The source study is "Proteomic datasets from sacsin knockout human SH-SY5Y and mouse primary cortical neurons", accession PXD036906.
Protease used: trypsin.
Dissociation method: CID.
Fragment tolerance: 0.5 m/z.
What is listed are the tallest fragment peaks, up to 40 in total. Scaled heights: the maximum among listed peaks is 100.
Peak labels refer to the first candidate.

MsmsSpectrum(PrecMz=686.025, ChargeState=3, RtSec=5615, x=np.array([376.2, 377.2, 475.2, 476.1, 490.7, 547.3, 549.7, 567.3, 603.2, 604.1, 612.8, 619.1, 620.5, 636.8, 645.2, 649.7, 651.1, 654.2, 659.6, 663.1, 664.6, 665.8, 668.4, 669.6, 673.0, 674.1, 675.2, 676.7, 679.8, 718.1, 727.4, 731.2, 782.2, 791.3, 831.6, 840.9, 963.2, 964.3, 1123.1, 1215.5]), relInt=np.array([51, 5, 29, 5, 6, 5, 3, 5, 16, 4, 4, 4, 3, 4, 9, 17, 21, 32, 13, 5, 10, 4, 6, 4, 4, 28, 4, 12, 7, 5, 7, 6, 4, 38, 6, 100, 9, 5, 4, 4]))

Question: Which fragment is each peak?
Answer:
mz,ion
376.2,y1 +K(+229.16)
475.2,y2 +V
603.2,y3 +Q
731.2,y4 +Q
547.3,y7++ +C(+57.02)TT
963.2,b6
612.8,b8++ +C(+57.02)T
663.1,b9++ +T
727.4,b10++ +Q
791.3,b11++ +Q
840.9,b12++ +V
654.2,b9-H2O++
782.2,b11-H2O++
377.2,y1 M+1
476.1,y2 M+1
604.1,y3 M+1
964.3,b6 M+1

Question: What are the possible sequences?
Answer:
  (+229.16)-MEWSSIC(+57.02)TTQQVK(+229.16), probability 0.99

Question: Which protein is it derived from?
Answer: General transcription factor 3C polypeptide 4 (Gtf3c4, Q8BMQ2), residues 247 to 259.

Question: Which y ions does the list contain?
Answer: y1, y2, y3, y4 and y7.

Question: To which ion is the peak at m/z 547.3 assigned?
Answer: The m/z 547.3 peak is y7++, meaning the last 7 residues (CTTQQVK), charge 2+.

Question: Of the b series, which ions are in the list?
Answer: b6, b8, b9, b10, b11 and b12.